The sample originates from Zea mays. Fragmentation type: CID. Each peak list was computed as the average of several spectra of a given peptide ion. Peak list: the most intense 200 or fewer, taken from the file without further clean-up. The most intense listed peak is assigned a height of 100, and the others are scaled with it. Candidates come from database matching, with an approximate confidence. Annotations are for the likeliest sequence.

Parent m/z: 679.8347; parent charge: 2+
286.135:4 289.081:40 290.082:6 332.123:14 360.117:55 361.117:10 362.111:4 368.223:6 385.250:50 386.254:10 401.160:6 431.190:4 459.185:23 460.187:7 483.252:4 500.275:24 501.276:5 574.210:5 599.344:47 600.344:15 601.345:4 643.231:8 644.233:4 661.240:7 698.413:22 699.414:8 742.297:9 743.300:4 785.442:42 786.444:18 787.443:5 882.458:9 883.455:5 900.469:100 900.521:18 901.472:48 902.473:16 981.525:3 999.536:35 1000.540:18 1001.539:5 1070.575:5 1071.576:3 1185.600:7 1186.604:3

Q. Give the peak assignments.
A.
286.135,int. DAV
289.081,b2
290.082,b2 isotope
332.123,a3
360.117,b3
361.117,b3 isotope
368.223,y3-NH3
385.250,y3
386.254,y3 isotope
401.160,int. DAVD
431.190,a4
459.185,b4
460.187,b4 isotope
483.252,y4-NH3
500.275,y4
501.276,y4 isotope
574.210,b5
599.344,y5
600.344,y5 isotope
601.345,y5 2nd isotope
643.231,b6-H2O
644.233,b6-H2O isotope
661.240,b6
698.413,y6
699.414,y6 isotope
742.297,b7-H2O
743.300,b7-H2O isotope
785.442,y7
786.444,y7 isotope
787.443,y7 2nd isotope
882.458,y8-H2O
883.455,y8-H2O isotope
900.469,y8
901.472,y8 isotope
902.473,y8 2nd isotope
981.525,y9-H2O
999.536,y9
1000.540,y9 isotope
1001.539,y9 2nd isotope
1070.575,y10
1071.576,y10 isotope
1185.600,y11
1186.604,y11 isotope

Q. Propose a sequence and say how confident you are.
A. {"[+42.0106]-MDAVDSVVDPLR": "99%"}

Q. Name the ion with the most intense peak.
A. Peak m/z 900.469 -> y8: the last 8 residues (DSVVDPLR), charge 1+.